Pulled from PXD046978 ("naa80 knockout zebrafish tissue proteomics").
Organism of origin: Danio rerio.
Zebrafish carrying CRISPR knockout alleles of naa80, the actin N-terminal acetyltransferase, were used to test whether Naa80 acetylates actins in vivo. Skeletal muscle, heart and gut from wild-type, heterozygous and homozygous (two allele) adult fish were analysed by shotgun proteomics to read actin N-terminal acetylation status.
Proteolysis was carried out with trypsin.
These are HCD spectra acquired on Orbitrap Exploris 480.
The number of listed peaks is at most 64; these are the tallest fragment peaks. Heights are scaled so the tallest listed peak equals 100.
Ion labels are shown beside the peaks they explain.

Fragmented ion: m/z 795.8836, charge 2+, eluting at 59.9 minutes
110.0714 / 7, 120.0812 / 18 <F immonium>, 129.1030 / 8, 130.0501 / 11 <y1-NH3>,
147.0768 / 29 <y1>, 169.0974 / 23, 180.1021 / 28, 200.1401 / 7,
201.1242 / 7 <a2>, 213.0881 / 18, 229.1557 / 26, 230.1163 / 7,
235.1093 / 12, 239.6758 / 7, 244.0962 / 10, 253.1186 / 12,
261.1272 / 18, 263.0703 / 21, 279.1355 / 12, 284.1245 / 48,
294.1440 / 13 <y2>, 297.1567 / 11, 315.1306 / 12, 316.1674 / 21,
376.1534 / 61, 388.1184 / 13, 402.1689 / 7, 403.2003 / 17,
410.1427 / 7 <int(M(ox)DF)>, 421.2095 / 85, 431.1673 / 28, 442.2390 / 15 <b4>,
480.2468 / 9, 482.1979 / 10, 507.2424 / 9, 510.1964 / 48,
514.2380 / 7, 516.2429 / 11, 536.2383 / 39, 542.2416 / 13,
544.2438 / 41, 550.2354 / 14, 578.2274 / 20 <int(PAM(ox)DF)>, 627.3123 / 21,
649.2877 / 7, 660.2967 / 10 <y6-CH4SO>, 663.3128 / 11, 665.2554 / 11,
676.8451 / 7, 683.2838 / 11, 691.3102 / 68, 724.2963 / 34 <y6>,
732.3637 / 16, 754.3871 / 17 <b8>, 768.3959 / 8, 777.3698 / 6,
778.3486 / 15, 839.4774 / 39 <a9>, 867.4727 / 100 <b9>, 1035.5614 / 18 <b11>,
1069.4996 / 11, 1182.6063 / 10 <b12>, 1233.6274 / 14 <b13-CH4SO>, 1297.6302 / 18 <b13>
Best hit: VEGRPGASLPAM(ox)DFQ 0.99
PTMs: oxidation on M12
Elemental formula: C68H107N19O23S
Error: +1.2 ppm
Intensity explained: 30%
Cleavages seen: 7 of 14
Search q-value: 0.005
Species: Danio rerio
Precursor neutral mass: 1589.753 Da
Residues the ladder does not order: V1-R4, P5-S8, P10-A11